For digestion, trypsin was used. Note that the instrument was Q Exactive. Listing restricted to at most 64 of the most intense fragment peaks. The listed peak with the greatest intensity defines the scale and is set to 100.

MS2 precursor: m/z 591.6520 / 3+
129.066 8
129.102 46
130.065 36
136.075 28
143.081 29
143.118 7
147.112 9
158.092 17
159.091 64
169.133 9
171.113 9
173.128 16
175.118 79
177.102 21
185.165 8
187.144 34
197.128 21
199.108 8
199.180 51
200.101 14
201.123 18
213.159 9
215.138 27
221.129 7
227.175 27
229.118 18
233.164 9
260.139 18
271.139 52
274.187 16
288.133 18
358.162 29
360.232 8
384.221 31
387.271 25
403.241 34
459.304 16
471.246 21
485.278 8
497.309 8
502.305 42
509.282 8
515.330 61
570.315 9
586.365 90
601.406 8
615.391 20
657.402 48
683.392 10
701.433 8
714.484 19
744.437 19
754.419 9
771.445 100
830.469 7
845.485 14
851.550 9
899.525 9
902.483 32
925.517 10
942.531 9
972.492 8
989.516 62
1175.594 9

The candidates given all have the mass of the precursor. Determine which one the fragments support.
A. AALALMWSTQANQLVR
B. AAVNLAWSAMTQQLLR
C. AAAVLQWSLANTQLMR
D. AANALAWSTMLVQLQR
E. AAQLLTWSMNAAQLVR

E fits best. Count the b and y ions that match: 5 for A, 3 for B, 2 for C, 2 for D and 14 for E.

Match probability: 99%
Peaks accounted for: 175.118 -> y1; 274.187 -> y2; 387.271 -> y3; 515.330 -> y4; 586.365 -> y5; 657.402 -> y6; 771.445 -> y7; 902.483 -> y8; 989.516 -> y9; 1175.594 -> y10; 143.081 -> b2; 271.139 -> b3; 384.221 -> b4; 497.309 -> b5; 158.092 -> y1-NH3; 754.419 -> y7-NH3; 972.492 -> y9-NH3; 185.165 -> int LV-CO; 187.144 -> int LT-CO; 197.128 -> int LT-H2O; 199.180 -> int LL-CO; 200.101 -> int AQ; 213.159 -> int LV; 215.138 -> int LT; 227.175 -> int LL; 260.139 -> int TW-CO; 288.133 -> int TW; 159.091 -> imm. W